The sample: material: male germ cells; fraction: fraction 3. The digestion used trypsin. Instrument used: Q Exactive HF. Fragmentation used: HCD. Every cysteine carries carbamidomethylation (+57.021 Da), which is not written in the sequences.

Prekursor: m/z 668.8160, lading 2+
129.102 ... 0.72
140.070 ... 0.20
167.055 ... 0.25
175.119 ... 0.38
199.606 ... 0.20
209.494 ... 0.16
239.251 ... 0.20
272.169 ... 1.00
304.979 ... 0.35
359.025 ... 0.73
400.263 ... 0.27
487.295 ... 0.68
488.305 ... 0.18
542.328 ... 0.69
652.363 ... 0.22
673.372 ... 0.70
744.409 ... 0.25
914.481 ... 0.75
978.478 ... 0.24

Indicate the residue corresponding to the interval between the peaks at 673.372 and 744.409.
Gap 71.037: alanine (A), residue mass 71.037.

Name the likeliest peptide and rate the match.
{"ETQSM(ox)AWSKPR": "99%"}

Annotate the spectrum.
175.119 [y1]; 272.169 [y2]; 400.263 [y3]; 487.295 [y4]; 673.372 [y5]; 744.409 [y6]; 914.481 [y8-CH4SO]; 978.478 [y8]

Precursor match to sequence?
With a calculated m/z of 668.8193, the error comes to -5.0 ppm.

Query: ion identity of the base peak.
The m/z 272.169 peak is y2, meaning the last 2 residues (PR), charge 1+.